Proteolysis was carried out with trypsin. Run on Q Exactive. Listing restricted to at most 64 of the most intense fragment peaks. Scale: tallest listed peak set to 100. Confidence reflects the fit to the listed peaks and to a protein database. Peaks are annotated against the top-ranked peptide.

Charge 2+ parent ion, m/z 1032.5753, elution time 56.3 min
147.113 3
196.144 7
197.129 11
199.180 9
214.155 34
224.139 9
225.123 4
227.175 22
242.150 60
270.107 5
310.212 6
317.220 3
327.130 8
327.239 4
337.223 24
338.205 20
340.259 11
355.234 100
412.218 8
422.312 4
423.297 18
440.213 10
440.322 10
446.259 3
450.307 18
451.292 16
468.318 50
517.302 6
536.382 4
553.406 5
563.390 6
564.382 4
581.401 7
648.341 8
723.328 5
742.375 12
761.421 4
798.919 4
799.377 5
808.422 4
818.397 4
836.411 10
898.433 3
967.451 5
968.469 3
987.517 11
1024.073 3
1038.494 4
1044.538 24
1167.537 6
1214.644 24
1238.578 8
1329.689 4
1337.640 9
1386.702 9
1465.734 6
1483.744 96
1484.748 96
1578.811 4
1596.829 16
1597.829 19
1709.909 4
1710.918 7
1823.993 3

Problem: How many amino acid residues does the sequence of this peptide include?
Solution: Length: 20 residues.

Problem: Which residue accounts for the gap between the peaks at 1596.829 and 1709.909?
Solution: The peaks are 113.080 apart, matching leucine or isoleucine (L/I) with residue mass 113.084.

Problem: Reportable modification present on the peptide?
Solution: None.

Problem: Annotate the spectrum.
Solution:
- 147.113: y1
- 317.220: y3
- 446.259: y4
- 517.302: y5
- 648.341: y6
- 761.421: y7
- 987.517: y9
- 1044.538: y10
- 1214.644: y12
- 1386.702: y14
- 1483.744: y15
- 742.375: y15^2+
- 1596.829: y16
- 798.919: y16^2+
- 1709.909: y17
- 242.150: b2
- 355.234: b3
- 468.318: b4
- 581.401: b5
- 1465.734: y15-H2O
- 1578.811: y16-H2O
- 224.139: b2-H2O
- 225.123: b2-NH3
- 337.223: b3-H2O
- 338.205: b3-NH3
- 450.307: b4-H2O
- 451.292: b4-NH3
- 563.390: b5-H2O
- 214.155: a2
- 327.239: a3
- 440.322: a4
- 553.406: a5
- 199.180: int. IL-CO
- 227.175: int. IL
- 270.107: int. PGD
- 327.130: int. PGDG
- 340.259: int. ILI
- 440.213: int. PGDGI
- 1484.748: y15 M+1
- 1597.829: y16 M+1
- 1710.918: y17 M+1

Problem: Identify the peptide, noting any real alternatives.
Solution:
  QILILPGDGIGPEIMAEAVK	99%

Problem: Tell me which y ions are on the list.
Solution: y1, y3, y4, y5, y6, y7, y9, y10, y12, y14, y15, y16 and y17.

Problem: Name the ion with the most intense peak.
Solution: The m/z 355.234 peak is b3, meaning the first 3 residues (QIL), charge 1+.

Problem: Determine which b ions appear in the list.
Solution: b2, b3, b4 and b5.

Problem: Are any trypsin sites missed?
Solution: There are none.